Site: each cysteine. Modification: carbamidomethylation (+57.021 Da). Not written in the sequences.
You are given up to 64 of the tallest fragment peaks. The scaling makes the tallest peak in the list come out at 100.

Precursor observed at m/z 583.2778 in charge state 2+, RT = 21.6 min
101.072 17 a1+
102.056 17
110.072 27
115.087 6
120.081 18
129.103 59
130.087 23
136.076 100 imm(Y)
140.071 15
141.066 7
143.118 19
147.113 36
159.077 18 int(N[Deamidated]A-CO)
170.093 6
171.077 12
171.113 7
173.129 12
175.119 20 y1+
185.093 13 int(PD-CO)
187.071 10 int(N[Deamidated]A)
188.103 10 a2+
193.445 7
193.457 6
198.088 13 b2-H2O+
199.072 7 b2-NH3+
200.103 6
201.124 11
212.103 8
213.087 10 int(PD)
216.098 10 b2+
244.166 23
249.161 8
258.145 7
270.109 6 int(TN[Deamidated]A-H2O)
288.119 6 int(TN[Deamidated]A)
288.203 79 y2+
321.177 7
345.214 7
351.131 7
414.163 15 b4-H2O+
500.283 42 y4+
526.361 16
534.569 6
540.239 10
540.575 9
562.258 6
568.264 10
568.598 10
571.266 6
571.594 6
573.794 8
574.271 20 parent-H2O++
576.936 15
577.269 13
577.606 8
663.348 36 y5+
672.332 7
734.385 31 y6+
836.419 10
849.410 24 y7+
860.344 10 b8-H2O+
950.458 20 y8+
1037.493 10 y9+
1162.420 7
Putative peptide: QSTN[Deamidated]AYPDLR, probability 99%
Precursor mass error: -0.1 ppm
Share of listed intensity explained: 51%
Protein match: Vitamin K-dependent protein S (PROS1, P07225)
Neutral mass: 1164.541 Da
Order not shown by the fragments: P7-D8

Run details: Organism(s): Homo sapiens. Enzyme: trypsin. Spectra were acquired by HCD fragmentation.